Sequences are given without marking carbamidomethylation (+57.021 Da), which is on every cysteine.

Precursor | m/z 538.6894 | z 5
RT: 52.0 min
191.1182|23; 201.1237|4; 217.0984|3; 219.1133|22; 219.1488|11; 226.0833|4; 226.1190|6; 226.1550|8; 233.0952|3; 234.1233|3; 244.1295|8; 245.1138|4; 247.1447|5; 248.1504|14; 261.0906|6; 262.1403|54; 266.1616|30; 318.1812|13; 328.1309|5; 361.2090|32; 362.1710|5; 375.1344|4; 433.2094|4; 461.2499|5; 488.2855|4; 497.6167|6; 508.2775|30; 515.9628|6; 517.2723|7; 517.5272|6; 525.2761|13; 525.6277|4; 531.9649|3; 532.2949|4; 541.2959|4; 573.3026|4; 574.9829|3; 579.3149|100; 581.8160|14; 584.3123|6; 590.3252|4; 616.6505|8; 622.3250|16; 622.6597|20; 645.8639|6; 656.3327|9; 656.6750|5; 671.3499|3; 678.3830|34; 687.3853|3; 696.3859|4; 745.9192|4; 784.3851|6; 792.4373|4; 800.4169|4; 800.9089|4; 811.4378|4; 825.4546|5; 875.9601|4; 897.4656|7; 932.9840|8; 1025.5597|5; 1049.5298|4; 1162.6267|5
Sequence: HKPKATEEQLKTVMENFVAFVDK
Confidence: 99%
Competing matches: -
Formula: C121H193N31O36S; Precursor mass error: +6.0 ppm; Matched intensity: 83%; Protein: Albumin (ALB, P02769); Position in protein: 558-580; Organism: Bos taurus; Precursor neutral mass: 2688.411 Da; Stretches of unproven order: H1-K2, P3-E7, D22-K23
Peak identities:
| m/z | ion |
|---|---|
| 579.3149 | y5 |
| 262.1403 | y2 |
| 678.3830 | y6 |
| 361.2090 | y3 |
| 508.2775 | y4 |
| 266.1616 | b2 |
| 191.1182 | internal AF-CO |
| 219.1133 | internal AF |
| 622.6597 | b16 3+ iso1 |
| 622.3250 | b16 3+ |
| 248.1504 | b2-H2O |
| 581.8160 | b10 2+ |
| 318.1812 | internal FVA |
| 525.2761 | b9 2+ |
| 219.1488 | internal FV-CO |
| 932.9840 | b16 2+ |
| 244.1295 | y2-H2O |
| 226.1550 | internal KP |
| 261.0906 | internal ME |
| 645.8639 | b11 2+ |
| 584.3123 | b15 3+ |
| 497.6167 | b13 3+ |
| 362.1710 | internal FVD |
| 461.2499 | b8 2+ |
| 247.1447 | internal FV |
| 1162.6267 | b10 |
| 825.4546 | y7 |
| 541.2959 | b14 3+ |
| 875.9601 | b15 2+ |
| 811.4378 | b14 2+ |
| 433.2094 | internal AFVD |
| 201.1237 | internal TV |
| 375.1344 | internal MEN |
| 573.3026 | b10-NH3 2+ |
| 245.1138 | y2-NH3 |
| 1049.5298 | b9 |
| 745.9192 | b13 2+ |
| 792.4373 | b7 |
| 696.3859 | b12 2+ |
| 233.0952 | internal ME-CO |
| 687.3853 | b12-H2O 2+ |
| 671.3499 | b17 3+ |

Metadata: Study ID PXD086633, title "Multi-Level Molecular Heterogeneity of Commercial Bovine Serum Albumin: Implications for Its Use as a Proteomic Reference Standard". The sample originates from Bos taurus. Recorded for this sample: material: commercial serum albumin preparation; commercial source: VWR; extract: reduced, carbamidomethylated, trypsin digest. Protein digestion was performed with trypsin. MS/MS on Q Exactive, fragmentation by HCD.